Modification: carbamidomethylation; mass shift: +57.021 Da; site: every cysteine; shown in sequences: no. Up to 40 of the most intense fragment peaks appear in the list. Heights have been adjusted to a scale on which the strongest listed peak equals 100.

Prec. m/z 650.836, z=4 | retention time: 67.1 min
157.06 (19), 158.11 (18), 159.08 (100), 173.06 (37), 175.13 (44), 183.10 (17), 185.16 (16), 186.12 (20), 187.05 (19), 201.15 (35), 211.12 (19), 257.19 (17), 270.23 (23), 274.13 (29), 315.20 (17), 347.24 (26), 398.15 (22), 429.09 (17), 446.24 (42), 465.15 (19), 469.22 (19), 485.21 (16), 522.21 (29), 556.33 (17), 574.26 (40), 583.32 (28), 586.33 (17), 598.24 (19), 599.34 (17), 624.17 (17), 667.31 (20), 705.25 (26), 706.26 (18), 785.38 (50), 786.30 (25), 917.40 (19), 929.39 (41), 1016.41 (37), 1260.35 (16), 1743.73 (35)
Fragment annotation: y1-H2O (157.06), y1 (175.13), b2 (270.23), y3 (347.24), b3 (398.15), y4 (446.24), b9^2 (485.21), y5-H2O (556.33), y5 (574.26), b5 (583.32), y6 (705.25), b7 (785.38), b7+i (786.30)
Rank 1: RIQGQSDSPLTAKGEQQAMQVATR
Confidence: fairly confident
Mods: none
Elemental formula: C106H182N36O38S
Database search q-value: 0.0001
Taxon: Escherichia coli
Residues whose order the peaks leave open: R1-I2, G4-Q5, S6-D7, S8-P9, L10-A18, A22-T23

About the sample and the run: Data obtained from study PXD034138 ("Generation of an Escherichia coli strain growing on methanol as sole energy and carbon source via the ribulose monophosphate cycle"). Origin (species): Escherichia coli. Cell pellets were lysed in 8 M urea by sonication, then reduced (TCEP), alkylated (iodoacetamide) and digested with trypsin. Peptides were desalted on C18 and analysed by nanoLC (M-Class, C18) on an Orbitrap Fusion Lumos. Digestion: trypsin. Tandem mass spectra were obtained on Orbitrap Fusion Lumos. Fragments were measured at unit resolution, so match them within 0.5 m/z.